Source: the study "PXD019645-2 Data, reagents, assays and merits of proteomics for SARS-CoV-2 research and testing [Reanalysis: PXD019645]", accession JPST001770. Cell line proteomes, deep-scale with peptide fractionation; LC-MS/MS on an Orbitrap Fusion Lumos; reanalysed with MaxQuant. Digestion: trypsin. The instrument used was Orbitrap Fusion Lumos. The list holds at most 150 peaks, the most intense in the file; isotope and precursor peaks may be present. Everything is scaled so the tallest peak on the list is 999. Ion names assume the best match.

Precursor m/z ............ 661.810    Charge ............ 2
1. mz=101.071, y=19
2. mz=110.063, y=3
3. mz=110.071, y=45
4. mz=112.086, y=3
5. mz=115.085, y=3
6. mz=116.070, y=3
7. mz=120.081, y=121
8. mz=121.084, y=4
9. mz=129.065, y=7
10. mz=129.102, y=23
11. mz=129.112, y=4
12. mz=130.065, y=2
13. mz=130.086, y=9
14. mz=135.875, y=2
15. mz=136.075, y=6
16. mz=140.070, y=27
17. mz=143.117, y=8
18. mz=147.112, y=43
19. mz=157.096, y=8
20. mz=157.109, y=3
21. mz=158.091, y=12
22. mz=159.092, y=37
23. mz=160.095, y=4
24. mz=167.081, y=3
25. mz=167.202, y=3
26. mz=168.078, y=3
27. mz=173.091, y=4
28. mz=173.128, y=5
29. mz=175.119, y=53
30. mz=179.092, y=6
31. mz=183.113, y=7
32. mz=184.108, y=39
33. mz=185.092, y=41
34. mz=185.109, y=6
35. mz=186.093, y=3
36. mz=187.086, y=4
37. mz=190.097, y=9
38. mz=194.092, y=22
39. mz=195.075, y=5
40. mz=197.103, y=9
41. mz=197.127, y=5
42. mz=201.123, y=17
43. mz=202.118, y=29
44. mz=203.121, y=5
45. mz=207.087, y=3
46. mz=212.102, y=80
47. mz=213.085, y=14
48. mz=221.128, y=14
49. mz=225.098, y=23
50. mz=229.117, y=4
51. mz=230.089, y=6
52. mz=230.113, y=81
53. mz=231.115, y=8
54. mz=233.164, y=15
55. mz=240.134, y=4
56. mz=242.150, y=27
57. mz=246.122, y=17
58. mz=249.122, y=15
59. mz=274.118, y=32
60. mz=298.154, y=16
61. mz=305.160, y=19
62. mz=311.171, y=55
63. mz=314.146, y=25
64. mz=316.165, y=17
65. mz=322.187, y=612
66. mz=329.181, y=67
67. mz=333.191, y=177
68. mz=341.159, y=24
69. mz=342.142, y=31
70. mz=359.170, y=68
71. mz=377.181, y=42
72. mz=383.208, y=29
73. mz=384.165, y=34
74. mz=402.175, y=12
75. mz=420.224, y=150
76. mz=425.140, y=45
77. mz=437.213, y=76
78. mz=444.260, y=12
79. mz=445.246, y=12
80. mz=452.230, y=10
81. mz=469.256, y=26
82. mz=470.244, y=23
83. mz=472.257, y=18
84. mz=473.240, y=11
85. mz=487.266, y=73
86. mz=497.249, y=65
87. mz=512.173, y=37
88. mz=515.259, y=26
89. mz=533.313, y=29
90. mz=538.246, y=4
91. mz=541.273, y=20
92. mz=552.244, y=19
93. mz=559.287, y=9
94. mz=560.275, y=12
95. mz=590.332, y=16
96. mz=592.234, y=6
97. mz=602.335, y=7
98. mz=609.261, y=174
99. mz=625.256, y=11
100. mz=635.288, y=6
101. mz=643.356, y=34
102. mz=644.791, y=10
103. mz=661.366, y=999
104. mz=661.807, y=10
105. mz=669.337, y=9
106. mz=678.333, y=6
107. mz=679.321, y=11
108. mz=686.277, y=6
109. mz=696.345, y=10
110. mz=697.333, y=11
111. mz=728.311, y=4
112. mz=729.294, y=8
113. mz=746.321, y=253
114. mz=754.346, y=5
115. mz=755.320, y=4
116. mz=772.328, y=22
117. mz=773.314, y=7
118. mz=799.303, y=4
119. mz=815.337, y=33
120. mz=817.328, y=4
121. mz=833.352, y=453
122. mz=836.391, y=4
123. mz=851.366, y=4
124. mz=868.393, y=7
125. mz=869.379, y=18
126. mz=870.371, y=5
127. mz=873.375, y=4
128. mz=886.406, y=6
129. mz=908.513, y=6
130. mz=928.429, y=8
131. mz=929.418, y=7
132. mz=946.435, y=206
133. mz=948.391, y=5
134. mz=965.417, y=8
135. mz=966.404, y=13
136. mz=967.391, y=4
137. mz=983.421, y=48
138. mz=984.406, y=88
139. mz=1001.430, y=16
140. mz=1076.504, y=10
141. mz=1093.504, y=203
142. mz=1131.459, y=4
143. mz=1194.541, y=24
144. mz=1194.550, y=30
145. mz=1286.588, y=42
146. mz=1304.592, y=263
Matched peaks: 322.187 [y2], 833.352 [y7], 746.321 [y6], 946.435 [y8], 1093.504 [y9], 609.261 [y5], 120.081 [F immonium], 984.406 [b9-NH3], 230.113 [b2], 212.102 [b2-H2O], 437.213 [y3], 359.170 [b3-H2O], 175.119 [y1], 983.421 [b9-H2O], 110.071 [H immonium], 425.140 [int(HGDD)], 377.181 [b3], 815.337 [y7-H2O], 1194.550 [y10], 202.118 [a2], 225.098 [int(SH)], 101.071 [a1], 552.244 [y4], 305.160 [y2-NH3], 472.257 [b4-H2O], 869.379 [b8-NH3], 201.123 [int(LS)], 1001.430 [b9], 249.122 [int(TF)], 221.128 [int(TF-CO)], 213.085 [b2-NH3], 560.275 [b5-NH3], 158.091 [y1-NH3], 697.333 [b6-NH3], 473.240 [b4-NH3], 661.807 [prec++], 696.345 [b6-H2O], 197.103 [int(SH-CO)], 559.287 [b5-H2O], 231.115 [b2 isotope], 729.294 [y6-NH3], 928.429 [y8-H2O], 929.418 [y8-NH3], 868.393 [b8-H2O], 183.113 [int(LS-H2O)], 886.406 [b8], 592.234 [y5-NH3], 173.128 [int(LS-CO)], 754.346 [b7-NH3], 203.121 [a2 isotope], 121.084 [F immonium isotope], 728.311 [y6-H2O], 129.112 [R immonium], 538.246 [y9-H2O++], 112.086 [R-NH3 immonium], 157.109 [y1-H2O], 207.087 [int(SH-H2O)]
Suggested sequence: QTFLSHGDDFR
Probability: 99%
Modified residues: none; Formula: C58H83N17O19; Calculated mass: 1321.6051 Da; Intensity explained: 51%; Precursor neutral mass: 1321.605 Da